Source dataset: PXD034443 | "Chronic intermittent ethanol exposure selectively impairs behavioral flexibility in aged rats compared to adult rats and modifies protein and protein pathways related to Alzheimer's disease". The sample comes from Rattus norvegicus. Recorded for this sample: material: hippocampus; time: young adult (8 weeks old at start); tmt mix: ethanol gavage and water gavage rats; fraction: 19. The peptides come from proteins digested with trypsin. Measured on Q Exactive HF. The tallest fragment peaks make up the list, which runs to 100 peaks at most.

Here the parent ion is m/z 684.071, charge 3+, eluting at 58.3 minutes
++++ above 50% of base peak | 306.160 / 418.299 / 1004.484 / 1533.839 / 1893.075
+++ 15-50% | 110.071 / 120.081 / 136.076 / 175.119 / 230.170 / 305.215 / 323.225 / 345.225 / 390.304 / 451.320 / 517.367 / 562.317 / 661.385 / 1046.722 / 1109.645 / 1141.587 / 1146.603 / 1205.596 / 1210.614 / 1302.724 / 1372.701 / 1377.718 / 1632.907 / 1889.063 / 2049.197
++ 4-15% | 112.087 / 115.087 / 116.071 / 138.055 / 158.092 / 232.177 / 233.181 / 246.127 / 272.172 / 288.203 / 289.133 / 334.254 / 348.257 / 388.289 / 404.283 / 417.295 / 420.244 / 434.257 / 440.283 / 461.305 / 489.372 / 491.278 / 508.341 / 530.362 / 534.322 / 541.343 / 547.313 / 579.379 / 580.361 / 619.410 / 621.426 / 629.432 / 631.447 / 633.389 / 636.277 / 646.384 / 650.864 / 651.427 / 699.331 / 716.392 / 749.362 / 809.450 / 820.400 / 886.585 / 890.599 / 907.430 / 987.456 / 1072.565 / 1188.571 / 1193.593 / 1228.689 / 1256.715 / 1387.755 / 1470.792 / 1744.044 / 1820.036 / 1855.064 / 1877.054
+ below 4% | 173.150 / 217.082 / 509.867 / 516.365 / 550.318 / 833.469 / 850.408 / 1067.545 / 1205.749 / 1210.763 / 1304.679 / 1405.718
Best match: [TMTpro]-LVPK[TMTpro]PGTLSQDMR (almost certain)
Modifications: a TMTpro tag on the N-terminus and a TMTpro tag on K4 | Calculated monoisotopic mass: 2049.1902 Da | Cleavages seen: 9 of 12 | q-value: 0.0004 | Protein's organism: Rattus norvegicus
Peaks accounted for: 112.09 -> imm. R-NH3, 158.09 -> y1-NH3, 175.12 -> y1, 289.13 -> y2-NH3, 305.22 -> tag ion, 306.16 -> y2, 390.30 -> a1, 418.30 -> b1, 489.37 -> a2, 517.37 -> b2, 629.43 -> internal-VPK[TMTpro], 636.28 -> y5, 651.43 -> b7^2, 749.36 -> y6, 850.41 -> y7, 907.43 -> y8, 987.46 -> y9-NH3, 1004.48 -> y9, 1046.72 -> b4, 1533.84 -> y11, 1632.91 -> y12